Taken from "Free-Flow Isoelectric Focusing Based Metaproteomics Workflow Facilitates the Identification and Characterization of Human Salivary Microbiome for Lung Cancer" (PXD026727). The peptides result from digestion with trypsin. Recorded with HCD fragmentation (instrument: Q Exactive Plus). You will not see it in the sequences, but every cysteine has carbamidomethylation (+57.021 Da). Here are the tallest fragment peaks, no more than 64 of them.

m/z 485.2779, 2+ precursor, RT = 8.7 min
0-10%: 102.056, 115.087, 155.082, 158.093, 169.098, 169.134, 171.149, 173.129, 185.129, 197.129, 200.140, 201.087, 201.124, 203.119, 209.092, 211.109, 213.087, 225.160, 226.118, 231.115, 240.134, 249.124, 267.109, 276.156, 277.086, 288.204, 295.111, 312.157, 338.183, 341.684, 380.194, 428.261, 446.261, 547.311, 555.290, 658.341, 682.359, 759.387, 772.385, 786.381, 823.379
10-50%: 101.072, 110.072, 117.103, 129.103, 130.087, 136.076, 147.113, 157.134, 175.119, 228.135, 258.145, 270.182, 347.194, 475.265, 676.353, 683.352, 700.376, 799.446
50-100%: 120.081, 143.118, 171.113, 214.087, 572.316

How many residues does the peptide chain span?
Residue count: 10.

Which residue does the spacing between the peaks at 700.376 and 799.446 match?
The spacing comes out at 99.070. That corresponds to valine (V), residue mass 99.068.

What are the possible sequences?
AVVQPGGSVR
Est. probability: 0.99
Competing matches: none close

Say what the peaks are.
101.072 -> immonium Q, 143.118 -> a2+, 158.093 -> y1-NH3+, 171.113 -> b2+, 175.119 -> y1+, 270.182 -> b3+, 341.684 -> y7-H2O++, 475.265 -> y5+, 555.290 -> y6-NH3+, 572.316 -> y6+, 682.359 -> y7-H2O+, 683.352 -> y7-NH3+, 700.376 -> y7+, 799.446 -> y8+